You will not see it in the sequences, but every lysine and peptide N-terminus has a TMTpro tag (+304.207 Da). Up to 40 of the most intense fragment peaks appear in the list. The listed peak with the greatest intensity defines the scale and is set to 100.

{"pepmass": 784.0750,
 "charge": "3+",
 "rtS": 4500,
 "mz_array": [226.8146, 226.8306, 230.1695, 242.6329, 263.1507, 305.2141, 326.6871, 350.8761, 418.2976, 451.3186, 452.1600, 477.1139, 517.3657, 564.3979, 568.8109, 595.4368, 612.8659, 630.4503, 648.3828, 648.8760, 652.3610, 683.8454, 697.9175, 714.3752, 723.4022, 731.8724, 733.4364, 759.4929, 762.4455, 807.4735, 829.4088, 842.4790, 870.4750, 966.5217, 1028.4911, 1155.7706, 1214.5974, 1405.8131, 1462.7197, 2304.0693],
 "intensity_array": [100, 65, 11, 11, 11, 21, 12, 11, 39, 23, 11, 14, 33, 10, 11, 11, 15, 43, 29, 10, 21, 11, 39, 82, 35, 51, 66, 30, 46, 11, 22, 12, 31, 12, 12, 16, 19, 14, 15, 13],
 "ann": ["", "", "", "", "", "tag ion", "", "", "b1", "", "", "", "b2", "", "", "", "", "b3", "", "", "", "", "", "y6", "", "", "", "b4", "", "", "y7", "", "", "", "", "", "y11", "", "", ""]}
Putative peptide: LVIEM[+15.9949]ETNGTIDPEEAIR, fairly confident, 90%
Theoretical neutral mass: 2349.2058 Da
Matched intensity: 27%
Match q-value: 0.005

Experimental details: Digested with trypsin. These spectra were measured on Orbitrap Fusion Lumos.